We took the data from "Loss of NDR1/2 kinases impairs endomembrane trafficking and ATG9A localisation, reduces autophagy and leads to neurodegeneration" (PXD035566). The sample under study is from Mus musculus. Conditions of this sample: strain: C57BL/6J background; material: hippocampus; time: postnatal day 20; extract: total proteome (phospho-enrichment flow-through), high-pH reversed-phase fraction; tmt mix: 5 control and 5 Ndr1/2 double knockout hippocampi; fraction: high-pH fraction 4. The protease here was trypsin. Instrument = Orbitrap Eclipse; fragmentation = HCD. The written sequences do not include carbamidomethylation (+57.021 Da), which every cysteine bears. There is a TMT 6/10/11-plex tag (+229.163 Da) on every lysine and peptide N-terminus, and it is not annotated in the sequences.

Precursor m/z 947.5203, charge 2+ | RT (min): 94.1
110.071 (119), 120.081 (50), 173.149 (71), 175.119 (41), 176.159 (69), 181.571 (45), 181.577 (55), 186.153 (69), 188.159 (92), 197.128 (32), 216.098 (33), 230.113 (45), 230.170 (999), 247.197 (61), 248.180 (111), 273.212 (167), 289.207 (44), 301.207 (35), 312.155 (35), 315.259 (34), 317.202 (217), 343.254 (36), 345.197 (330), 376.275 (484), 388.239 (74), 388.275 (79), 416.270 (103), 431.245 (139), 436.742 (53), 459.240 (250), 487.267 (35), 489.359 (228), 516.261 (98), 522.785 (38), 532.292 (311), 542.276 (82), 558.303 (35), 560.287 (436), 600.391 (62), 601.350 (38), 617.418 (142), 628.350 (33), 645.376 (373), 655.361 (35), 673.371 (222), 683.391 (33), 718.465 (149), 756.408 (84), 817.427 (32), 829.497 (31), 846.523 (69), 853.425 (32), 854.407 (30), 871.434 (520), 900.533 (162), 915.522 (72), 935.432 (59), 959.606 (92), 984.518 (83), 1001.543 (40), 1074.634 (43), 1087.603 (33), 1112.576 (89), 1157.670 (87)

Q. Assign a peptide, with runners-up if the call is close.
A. DNTIM[+15.9949]DLQTQLK [secure, 99%]

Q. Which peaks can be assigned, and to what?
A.
- intact tag, 230.17
- b(6)-64, 871.43
- y(1), 376.28
- b(3), 560.29
- a(4), 645.38
- b(1), 345.20
- a(3), 532.29
- b(2), 459.24
- y(2), 489.36
- b(4), 673.37
- a(1), 317.20
- y(4), 718.47
- y(3), 617.42
- a(2), 431.25
- y(6), 959.61
- b(8)-64, 1112.58
- y(8)-64, 1157.67
- b(5)-64, 756.41
- b(7)-64, 984.52
- b(3)-18, 542.28
- precursor-64^2, 915.52
- y(5), 846.52
- y(3)-17, 600.39
- b(6), 935.43
- int(QT), 230.11
- y(7), 1074.63
- b(4)-18, 655.36
- int(NT), 216.10
- y(5)-17, 829.50

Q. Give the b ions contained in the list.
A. b1, b2, b3, b4 and b6.

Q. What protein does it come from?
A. ELKS/Rab6-interacting/CAST family member 1 (Erc1, Q99MI1), residues 148 to 159.

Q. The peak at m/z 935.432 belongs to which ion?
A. That's b(6) at m/z 935.432, in other words the first 6 residues (DNTIMD), charge 1+.

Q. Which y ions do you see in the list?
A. y1, y2, y3, y4, y5, y6 and y7.